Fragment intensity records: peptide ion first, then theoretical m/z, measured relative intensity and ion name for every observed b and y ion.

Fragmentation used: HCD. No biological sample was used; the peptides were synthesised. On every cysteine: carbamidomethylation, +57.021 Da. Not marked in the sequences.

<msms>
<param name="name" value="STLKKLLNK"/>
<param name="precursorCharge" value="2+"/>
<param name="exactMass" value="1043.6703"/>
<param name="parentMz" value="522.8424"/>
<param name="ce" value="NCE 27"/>
<mz>147.11 189.09 244.17 261.16 302.17 372.26 374.24 428.80 430.27 449.79 479.33 487.32 558.36 615.42 671.45 743.51 784.53 856.60 898.57</mz>
<y>750 542 83 667 83 167 292 917 83 125 417 542 250 1000 375 875 583 625 583</y>
<ion>"y1+" "b2+" "y4++" "y2+" "b3+" "y6++" "y3+" "y7++" "b4+" "b8++" "y8++" "y4+" "b5+" "y5+" "b6+" "y6+" "b7+" "y7+" "b8+"</ion>
</msms>

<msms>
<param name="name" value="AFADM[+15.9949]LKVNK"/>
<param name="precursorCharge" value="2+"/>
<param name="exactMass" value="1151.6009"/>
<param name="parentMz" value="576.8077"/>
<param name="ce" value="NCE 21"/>
<mz>147.11 219.11 261.16 290.15 360.22 405.18 432.24 467.75 488.32 541.29 665.30 748.44 863.47 892.46 934.50 1006.50</mz>
<y>410 650 240 150 260 90 80 1000 250 460 90 290 290 330 870 290</y>
<ion>"y1+" "b2+" "y2+" "b3+" "y3+" "b4+" "y7++" "y8++" "y4+" "y9++" "b6+" "y6+" "y7+" "b8+" "y8+" "b9+"</ion>
</msms>

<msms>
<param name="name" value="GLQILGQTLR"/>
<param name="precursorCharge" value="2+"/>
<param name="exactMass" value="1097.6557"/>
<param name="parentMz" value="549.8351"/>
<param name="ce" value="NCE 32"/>
<mz>171.11 175.12 288.20 299.17 344.21 389.25 412.26 517.31 525.34 574.33 687.41 800.50 928.56</mz>
<y>200 70 30 600 40 70 170 80 20 1000 880 550 140</y>
<ion>"b2+" "y1+" "y2+" "b3+" "y6++" "y3+" "b4+" "y4+" "b5+" "y5+" "y6+" "y7+" "y8+"</ion>
</msms>

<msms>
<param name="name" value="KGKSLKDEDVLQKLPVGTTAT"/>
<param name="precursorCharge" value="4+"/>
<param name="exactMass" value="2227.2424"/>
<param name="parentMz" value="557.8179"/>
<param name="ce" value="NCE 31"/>
<mz>120.07 186.12 191.10 292.15 314.22 321.72 379.23 405.23 443.75 447.92 490.62 508.29 514.33 528.31 550.80 560.66 593.68 607.34 612.69 646.37 671.37 671.88 680.06 703.74 735.42 759.42 791.96 890.02 918.53 969.06 1001.53 1100.59 1213.68</mz>
<y>1000 40 240 20 40 30 20 20 60 20 20 30 30 430 510 70 130 450 90 110 510 280 120 30 160 30 170 50 40 40 40 30 50</y>
<ion>"y1+" "b2+" "y2+" "y3+" "b3+" "b6++" "b7++" "b11+++" "b8++" "b12+++" "b13+++" "y10++" "b5+" "b14+++" "b10++" "b15+++" "b16+++" "b11++" "b17+++" "b18+++" "b12++" "y13++" "b19+++" "b20+++" "b13++" "y8+" "b14++" "b16++" "b17++" "b18++" "b9+" "b10+" "b11+"</ion>
</msms>

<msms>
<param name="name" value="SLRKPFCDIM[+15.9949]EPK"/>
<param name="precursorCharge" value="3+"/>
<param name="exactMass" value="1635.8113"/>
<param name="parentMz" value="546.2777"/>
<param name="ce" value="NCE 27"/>
<mz>147.11 201.12 244.17 291.69 357.22 365.22 445.24 454.70 485.32 502.75 520.24 559.29 576.76 632.81 633.33 640.80 697.33 718.85 729.44 745.86 748.35 908.39 1004.50</mz>
<y>110 70 1000 10 60 140 140 30 130 340 100 150 70 150 220 60 750 70 40 20 160 120 30</y>
<ion>"y1+" "b2+" "y2+" "b5++" "b3+" "b6++" "b7++" "y7++" "b4+" "b8++" "y4+" "b9++" "y9++" "b10++" "y5+" "y10++" "b11++" "y11++" "b6+" "b12++" "y6+" "y7+" "b8+"</ion>
</msms>

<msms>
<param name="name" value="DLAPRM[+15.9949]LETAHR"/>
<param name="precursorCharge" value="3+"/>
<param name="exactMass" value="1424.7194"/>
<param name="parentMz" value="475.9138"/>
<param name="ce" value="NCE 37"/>
<mz>156.59 175.12 229.12 242.63 300.16 312.18 383.21 484.26 515.27 563.79 599.31 613.31 726.39 873.42</mz>
<y>26 816 1000 53 79 158 211 631 53 684 474 184 105 26</y>
<ion>"y2++" "y1+" "b2+" "y4++" "b3+" "y2+" "y3+" "y4+" "y8++" "y9++" "y10++" "y5+" "y6+" "y7+"</ion>
</msms>

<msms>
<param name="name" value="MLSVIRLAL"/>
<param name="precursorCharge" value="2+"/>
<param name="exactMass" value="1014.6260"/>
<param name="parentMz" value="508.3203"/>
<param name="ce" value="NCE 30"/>
<mz>132.10 203.14 245.13 332.16 350.71 472.32 585.41 684.48 700.42 771.51 813.50 884.59</mz>
<y>30 20 210 50 20 50 180 110 20 1000 20 150</y>
<ion>"y1+" "y2+" "b2+" "b3+" "b6++" "y4+" "y5+" "y6+" "b6+" "y7+" "b7+" "y8+"</ion>
</msms>

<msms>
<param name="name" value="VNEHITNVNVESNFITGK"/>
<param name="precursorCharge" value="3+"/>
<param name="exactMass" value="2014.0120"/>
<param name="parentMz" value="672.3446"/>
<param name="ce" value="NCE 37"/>
<mz>147.11 204.13 214.12 297.16 305.18 404.70 418.27 454.24 480.22 511.26 560.79 593.30 679.38 694.35 766.41 768.41 808.39 895.45 901.46 906.45 907.46 994.52 1021.51 1108.56</mz>
<y>510 380 310 50 1000 140 340 60 500 120 60 540 150 270 600 100 770 420 60 80 460 200 300 70</y>
<ion>"y1+" "y2+" "b2+" "b5++" "y3+" "b7++" "y4+" "b8++" "b4+" "b9++" "b10++" "b5+" "y6+" "b6+" "y7+" "y14++" "b7+" "y8+" "y16++" "b16++" "b8+" "y9+" "b9+" "y10+"</ion>
</msms>

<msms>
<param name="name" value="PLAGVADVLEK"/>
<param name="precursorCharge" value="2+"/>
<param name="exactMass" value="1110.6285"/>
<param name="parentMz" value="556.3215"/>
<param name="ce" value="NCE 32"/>
<mz>147.11 211.14 276.16 282.18 339.20 389.24 438.27 488.31 509.31 603.33 624.34 674.37 723.40 773.44 830.46 836.49 901.50 965.53 1014.58</mz>
<y>120 530 90 150 80 110 60 120 10 50 70 220 50 60 370 20 1000 10 270</y>
<ion>"y1+" "b2+" "y2+" "b3+" "b4+" "y3+" "b5+" "y4+" "b6+" "y5+" "b7+" "y6+" "b8+" "y7+" "y8+" "b9+" "y9+" "b10+" "y10+"</ion>
</msms>

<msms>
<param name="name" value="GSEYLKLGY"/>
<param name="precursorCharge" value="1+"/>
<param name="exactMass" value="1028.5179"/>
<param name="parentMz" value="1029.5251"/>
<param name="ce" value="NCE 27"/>
<mz>145.06 274.10 352.19 437.17 480.28 550.25 593.37 678.35 756.43 791.43 848.45 885.47 972.50</mz>
<y>40 150 20 330 390 420 150 390 60 1000 340 100 40</y>
<ion>"b2+" "b3+" "y3+" "b4+" "y4+" "b5+" "y5+" "b6+" "y6+" "b7+" "b8+" "y7+" "y8+"</ion>
</msms>

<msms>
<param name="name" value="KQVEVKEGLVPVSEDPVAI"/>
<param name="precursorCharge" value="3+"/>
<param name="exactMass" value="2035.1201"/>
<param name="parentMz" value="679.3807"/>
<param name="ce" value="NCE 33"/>
<mz>132.10 203.14 257.16 356.23 485.27 506.30 555.83 584.34 604.36 653.89 697.41 712.44 761.93 819.44 841.48 867.97 898.50 917.50 926.48 953.02 1011.58 1110.65 1207.70 1306.77</mz>
<y>480 750 40 80 70 20 230 220 150 280 90 50 90 1000 30 80 10 40 10 10 70 380 20 20</y>
<ion>"y1+" "y2+" "b2+" "b3+" "b4+" "b9++" "b10++" "b5+" "b11++" "b12++" "b13++" "b6+" "b14++" "b15++" "b7+" "b16++" "b8+" "b17++" "y9+" "b18++" "b9+" "b10+" "b11+" "b12+"</ion>
</msms>

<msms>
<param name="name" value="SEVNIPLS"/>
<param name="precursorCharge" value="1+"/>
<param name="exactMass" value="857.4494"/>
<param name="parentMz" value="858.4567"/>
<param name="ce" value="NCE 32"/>
<mz>217.08 219.13 316.15 316.19 429.27 430.19 543.28 640.33</mz>
<y>670 50 420 730 70 1000 510 30</y>
<ion>"b2+" "y2+" "b3+" "y3+" "y4+" "b4+" "b5+" "b6+"</ion>
</msms>

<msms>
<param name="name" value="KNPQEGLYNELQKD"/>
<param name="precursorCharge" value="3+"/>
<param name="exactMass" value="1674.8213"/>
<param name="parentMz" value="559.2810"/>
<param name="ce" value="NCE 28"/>
<mz>134.04 234.63 243.15 252.14 262.14 299.15 327.66 340.20 373.69 384.21 390.20 455.22 465.74 468.26 503.28 511.76 522.76 540.27 587.28 597.30 632.33 643.82 654.32 707.85 717.35 746.37 767.40 771.90 909.43 930.47 1022.52 1044.51 1079.54 1173.55 1286.64</mz>
<y>140 20 110 20 610 160 180 20 90 90 260 270 50 190 350 30 40 10 220 120 330 40 970 30 70 700 1000 10 550 180 30 60 40 80 20</y>
<ion>"y1+" "b4++" "b2+" "y4++" "y2+" "b5++" "b6++" "b3+" "y6++" "b7++" "y3+" "y7++" "b8++" "b4+" "y4+" "y8++" "b9++" "y9++" "b10++" "b5+" "y5+" "b11++" "b6+" "b12++" "y12++" "y6+" "b7+" "b13++" "y7+" "b8+" "y8+" "b9+" "y9+" "b10+" "b11+"</ion>
</msms>